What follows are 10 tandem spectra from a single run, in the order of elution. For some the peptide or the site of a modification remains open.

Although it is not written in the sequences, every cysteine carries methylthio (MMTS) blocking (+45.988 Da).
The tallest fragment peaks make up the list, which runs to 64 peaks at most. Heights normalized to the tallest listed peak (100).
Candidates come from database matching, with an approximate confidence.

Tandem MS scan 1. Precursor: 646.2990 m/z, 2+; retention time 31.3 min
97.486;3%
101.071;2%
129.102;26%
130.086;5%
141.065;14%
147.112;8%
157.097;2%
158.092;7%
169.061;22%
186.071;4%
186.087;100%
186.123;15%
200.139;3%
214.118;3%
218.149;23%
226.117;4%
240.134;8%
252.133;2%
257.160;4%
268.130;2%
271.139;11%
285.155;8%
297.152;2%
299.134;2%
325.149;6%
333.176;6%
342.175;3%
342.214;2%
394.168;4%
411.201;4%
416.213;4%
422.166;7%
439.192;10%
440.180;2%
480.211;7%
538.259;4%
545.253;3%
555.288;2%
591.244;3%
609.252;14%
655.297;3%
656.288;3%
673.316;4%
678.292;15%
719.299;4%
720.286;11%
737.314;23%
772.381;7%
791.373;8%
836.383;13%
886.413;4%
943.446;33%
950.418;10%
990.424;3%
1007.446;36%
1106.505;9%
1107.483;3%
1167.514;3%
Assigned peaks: [(147.11, "y1"), (218.15, "y2"), (333.18, "y3"), (480.21, "y4"), (609.25, "y5"), (737.31, "y6"), (836.38, "y7"), (950.42, "y8"), (1007.45, "y9"), (1106.51, "y10"), (186.09, "b2"), (285.16, "b3"), (342.18, "b4"), (555.29, "b6"), (129.10, "y1-H2O"), (130.09, "y1-NH3"), (200.14, "y2-H2O"), (416.21, "y4-CH4SO"), (591.24, "y5-H2O"), (673.32, "y6-CH4SO"), (719.30, "y6-H2O"), (720.29, "y6-NH3"), (772.38, "y7-CH4SO"), (943.45, "y9-CH4SO"), (990.42, "y9-NH3"), (545.25, "y10-NH3 2+"), (169.06, "b2-NH3"), (268.13, "b3-NH3"), (325.15, "b4-NH3"), (439.19, "b5-NH3"), (538.26, "b6-NH3"), (158.09, "a2"), (257.16, "a3"), (157.10, "internal VG"), (186.12, "internal NV-CO"), (214.12, "internal NV"), (271.14, "internal NVG"), (101.07, "immonium Q")]
Ranked matches:
#1 ANVGNVQQ[Deamidated]M[Oxidation]DAK (very high, 98%)

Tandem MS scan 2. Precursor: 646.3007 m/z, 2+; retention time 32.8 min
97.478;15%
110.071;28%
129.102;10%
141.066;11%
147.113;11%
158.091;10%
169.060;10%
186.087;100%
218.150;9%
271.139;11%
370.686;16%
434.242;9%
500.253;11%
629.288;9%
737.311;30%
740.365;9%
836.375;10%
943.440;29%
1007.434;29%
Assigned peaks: [(147.11, "y1"), (218.15, "y2"), (737.31, "y6"), (836.38, "y7"), (1007.43, "y9"), (186.09, "b2"), (129.10, "y1-H2O"), (943.44, "y9-CH4SO"), (169.06, "b2-NH3"), (158.09, "a2"), (271.14, "internal NVG")]
Ranked matches:
#1 ANVGNVQ[Deamidated]QM[Oxidation]DAK (low, 55%)
#2 ANVGNVQQ[Deamidated]M[Oxidation]DAK (low, 40%)
Positional isomers that this scan does not fully resolve.

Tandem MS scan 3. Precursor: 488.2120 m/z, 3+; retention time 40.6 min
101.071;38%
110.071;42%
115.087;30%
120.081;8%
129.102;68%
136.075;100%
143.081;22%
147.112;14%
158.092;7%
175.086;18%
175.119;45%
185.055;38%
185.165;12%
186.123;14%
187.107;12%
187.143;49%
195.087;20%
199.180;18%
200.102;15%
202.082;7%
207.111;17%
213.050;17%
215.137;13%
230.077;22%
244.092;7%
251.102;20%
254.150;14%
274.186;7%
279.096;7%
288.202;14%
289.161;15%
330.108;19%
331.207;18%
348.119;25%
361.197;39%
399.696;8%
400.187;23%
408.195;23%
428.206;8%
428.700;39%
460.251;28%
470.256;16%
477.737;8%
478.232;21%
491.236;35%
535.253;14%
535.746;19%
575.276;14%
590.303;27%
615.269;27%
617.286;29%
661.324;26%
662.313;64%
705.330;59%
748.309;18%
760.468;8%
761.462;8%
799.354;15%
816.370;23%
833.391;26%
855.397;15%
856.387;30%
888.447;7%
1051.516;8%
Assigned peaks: [(175.12, "y1"), (274.19, "y2"), (331.21, "y3"), (460.25, "y4"), (575.28, "y5"), (662.31, "y6"), (400.19, "y7 2+"), (856.39, "y8"), (428.70, "y8 2+"), (478.23, "y9 2+"), (535.75, "y10 2+"), (617.29, "y11 2+"), (230.08, "b2"), (158.09, "y1-NH3"), (213.05, "b2-NH3"), (202.08, "a2"), (110.07, "immonium H"), (136.08, "immonium Y")]
Ranked matches:
#1 DNYDVGHSN[Deamidated]EGVR (very high, 99%)

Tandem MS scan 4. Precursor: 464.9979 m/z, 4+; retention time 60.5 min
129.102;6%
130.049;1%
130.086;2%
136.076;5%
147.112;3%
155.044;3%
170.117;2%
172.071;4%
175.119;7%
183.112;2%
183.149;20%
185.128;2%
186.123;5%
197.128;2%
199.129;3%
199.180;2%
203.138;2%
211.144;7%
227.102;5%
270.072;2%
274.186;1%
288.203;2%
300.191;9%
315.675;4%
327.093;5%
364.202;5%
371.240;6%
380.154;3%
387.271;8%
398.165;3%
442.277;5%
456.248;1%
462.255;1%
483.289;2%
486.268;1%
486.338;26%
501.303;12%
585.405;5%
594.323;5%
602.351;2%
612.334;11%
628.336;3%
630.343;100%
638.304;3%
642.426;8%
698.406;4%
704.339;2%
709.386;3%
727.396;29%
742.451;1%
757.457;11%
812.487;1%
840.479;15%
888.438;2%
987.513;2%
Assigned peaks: [(175.12, "y1"), (274.19, "y2"), (371.24, "y3"), (186.12, "y3 2+"), (442.28, "y4"), (628.34, "y6"), (486.27, "b3"), (888.44, "b7"), (987.51, "b8"), (227.10, "b2-NH3")]
Ranked matches:
#1 DKK[GG]DSTVVIEGEAPVR (very low, 25%)
#2 DK[GG]KDSTVVIEGEAPVR (very low, 10%)
Positional isomers that this scan does not fully resolve.

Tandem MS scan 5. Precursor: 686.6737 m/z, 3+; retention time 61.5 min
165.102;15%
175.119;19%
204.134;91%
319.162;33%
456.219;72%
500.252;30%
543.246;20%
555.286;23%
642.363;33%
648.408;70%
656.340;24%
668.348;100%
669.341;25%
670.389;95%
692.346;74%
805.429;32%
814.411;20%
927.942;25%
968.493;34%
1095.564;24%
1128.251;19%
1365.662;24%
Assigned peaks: [(204.13, "y2"), (319.16, "y3"), (456.22, "y4"), (555.29, "y5"), (692.35, "y6"), (805.43, "y7"), (968.49, "y8"), (543.25, "b5"), (656.34, "b6"), (814.41, "b8"), (1365.66, "b13")]
Ranked matches:
#1 VGRDDITGSSTYIHVHDGK picked at isotope +1 (very high, 99%)

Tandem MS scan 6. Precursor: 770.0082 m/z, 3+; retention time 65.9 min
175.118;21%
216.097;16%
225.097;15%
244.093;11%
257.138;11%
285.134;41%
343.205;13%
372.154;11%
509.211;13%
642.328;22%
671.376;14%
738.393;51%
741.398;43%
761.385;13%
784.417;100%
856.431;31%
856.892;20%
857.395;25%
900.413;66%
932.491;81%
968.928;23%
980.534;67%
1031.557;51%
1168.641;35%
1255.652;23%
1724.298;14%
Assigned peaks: [(175.12, "y1"), (343.21, "y3"), (642.33, "y6"), (741.40, "y7"), (856.43, "y8"), (856.89, "y16 2+"), (900.41, "y17 2+"), (968.93, "y18 2+"), (244.09, "b2"), (372.15, "b3"), (509.21, "b4"), (216.10, "a2"), (857.40, "y16 2+ isotope")]
Ranked matches:
#1 NEQHSPTVESSSFDVNNAPAR + a sodium ion in place of a proton (+21.982 Da) (site open) (low, 40%)

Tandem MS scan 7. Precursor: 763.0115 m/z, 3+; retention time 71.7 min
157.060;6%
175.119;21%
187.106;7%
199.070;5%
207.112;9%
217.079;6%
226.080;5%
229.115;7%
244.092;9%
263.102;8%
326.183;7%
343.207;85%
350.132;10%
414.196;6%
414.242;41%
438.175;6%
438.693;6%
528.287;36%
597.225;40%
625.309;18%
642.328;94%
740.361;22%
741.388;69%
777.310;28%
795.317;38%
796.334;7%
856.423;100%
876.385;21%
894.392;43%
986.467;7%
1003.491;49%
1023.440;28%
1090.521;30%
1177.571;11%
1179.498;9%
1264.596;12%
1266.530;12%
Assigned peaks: [(175.12, "y1"), (343.21, "y3"), (414.24, "y4"), (528.29, "y5"), (642.33, "y6"), (741.39, "y7"), (856.42, "y8"), (1003.49, "y9"), (1090.52, "y10"), (1177.57, "y11"), (1264.60, "y12"), (597.23, "b5"), (795.32, "b7"), (894.39, "b8"), (1023.44, "b9"), (326.18, "y3-NH3"), (625.31, "y6-NH3"), (986.47, "y9-NH3"), (777.31, "b7-H2O"), (876.39, "b8-H2O"), (438.69, "b8-H2O 2+"), (1179.50, "b11-H2O"), (1266.53, "b12-H2O"), (217.08, "a2"), (229.12, "internal VE"), (263.10, "internal FD"), (350.13, "internal SFD")]
Ranked matches:
#1 N[Deamidated]EQHSPTVESSSFDVNNAPAR (low, 50%)
#2 NEQ[Deamidated]HSPTVESSSFDVNNAPAR (low, 45%)
Positional isomers that this scan does not fully resolve.

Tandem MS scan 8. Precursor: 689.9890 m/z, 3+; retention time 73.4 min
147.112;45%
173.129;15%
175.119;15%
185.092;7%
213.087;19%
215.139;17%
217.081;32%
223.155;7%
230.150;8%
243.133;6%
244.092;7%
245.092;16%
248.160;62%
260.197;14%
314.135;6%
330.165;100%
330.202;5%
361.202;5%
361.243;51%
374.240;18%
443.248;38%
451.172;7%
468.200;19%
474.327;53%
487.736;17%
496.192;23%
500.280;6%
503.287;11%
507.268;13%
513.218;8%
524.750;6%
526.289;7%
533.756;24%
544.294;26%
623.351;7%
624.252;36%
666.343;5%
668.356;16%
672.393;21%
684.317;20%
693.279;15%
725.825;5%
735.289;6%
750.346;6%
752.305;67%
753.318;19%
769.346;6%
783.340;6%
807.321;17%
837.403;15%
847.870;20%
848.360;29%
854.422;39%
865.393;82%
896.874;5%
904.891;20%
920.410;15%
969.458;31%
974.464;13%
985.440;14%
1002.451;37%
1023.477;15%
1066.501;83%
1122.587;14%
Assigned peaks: [(147.11, "y1"), (260.20, "y2"), (374.24, "y3"), (503.29, "y4"), (666.34, "y5"), (854.42, "y7"), (969.46, "y8"), (1066.50, "y9"), (533.76, "y9 2+"), (245.09, "b2"), (496.19, "b4"), (624.25, "b5"), (752.31, "b6"), (865.39, "b7"), (1002.45, "b8"), (783.34, "b13 2+"), (847.87, "b14 2+"), (904.89, "b15 2+"), (837.40, "y7-NH3"), (524.75, "y9-H2O 2+"), (735.29, "b6-NH3"), (848.36, "b7-NH3"), (985.44, "b8-NH3"), (468.20, "a4"), (974.46, "a8"), (684.32, "parent-NH3 3+"), (185.09, "internal PD-CO"), (213.09, "internal PD"), (217.08, "internal DT"), (244.09, "internal EN"), (314.14, "internal PDT"), (507.27, "internal HQQL")]
Ranked matches:
#1 FN[Ammonia-loss]NHQQLHPDTSYENIK (very low, 35%)
#2 FNNHQ[Ammonia-loss]QLHPDTSYENIK (very low, 20%)
#3 FNN[Ammonia-loss]HQQLHPDTSYENIK (very low, 15%)
Positional isomers that this scan does not fully resolve.

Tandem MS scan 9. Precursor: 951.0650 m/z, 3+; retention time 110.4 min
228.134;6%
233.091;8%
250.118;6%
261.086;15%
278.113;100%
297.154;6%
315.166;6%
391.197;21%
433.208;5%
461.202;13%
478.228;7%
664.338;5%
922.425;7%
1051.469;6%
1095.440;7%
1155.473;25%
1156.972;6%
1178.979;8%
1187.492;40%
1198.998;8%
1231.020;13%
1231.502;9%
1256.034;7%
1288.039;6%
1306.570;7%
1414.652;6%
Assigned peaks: [(664.34, "y5"), (922.43, "y7"), (1051.47, "y8"), (1095.44, "y18 2+"), (1187.49, "y20 2+"), (278.11, "b2"), (391.20, "b3"), (478.23, "b4"), (1178.98, "y20-NH3 2+"), (261.09, "b2-NH3"), (461.20, "b4-NH3"), (250.12, "a2"), (228.13, "internal NL"), (297.15, "internal NLS-H2O"), (315.17, "internal NLS")]
Ranked matches:
#1 YNLSPSPEDEDFEGPTEEEM[Oxidation]QTLR with a sodium ion in place of a proton (+21.982 Da) (unlocalised) (low, 40%)

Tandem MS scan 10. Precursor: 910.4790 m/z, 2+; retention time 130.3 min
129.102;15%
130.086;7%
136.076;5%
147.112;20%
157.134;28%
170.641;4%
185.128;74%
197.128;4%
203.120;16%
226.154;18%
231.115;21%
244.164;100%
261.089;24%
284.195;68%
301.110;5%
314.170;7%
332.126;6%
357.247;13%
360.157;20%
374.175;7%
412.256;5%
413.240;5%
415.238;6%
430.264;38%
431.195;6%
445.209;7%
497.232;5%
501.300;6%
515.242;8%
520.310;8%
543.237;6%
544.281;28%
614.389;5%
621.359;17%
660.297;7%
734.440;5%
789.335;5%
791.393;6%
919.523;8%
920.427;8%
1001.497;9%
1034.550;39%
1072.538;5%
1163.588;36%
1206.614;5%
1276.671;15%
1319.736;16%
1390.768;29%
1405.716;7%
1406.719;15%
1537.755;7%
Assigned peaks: [(147.11, "y1"), (244.16, "y2"), (357.25, "y3"), (520.31, "y4"), (621.36, "y5"), (734.44, "y6"), (919.52, "y8"), (1034.55, "y9"), (1163.59, "y10"), (1276.67, "y11"), (1405.72, "y12"), (185.13, "b2"), (284.20, "b3"), (415.24, "b4"), (544.28, "b5"), (129.10, "y1-H2O"), (130.09, "y1-NH3"), (226.15, "y2-H2O"), (157.13, "a2"), (203.12, "internal VM-CO"), (231.12, "internal VM"), (261.09, "internal ME"), (360.16, "internal VME"), (374.18, "internal MEL"), (136.08, "immonium Y")]
Ranked matches:
#1 AIVMELEN[Deamidated]GQITYIPK (very high, 98%)

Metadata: Source species: Saccharomyces cerevisiae. Experimental condition: material: whole cell lysate, affinity pulldown eluate; medium: YPD; time: mid-exponential phase. enzyme=trypsin. MS instrument: Q Exactive.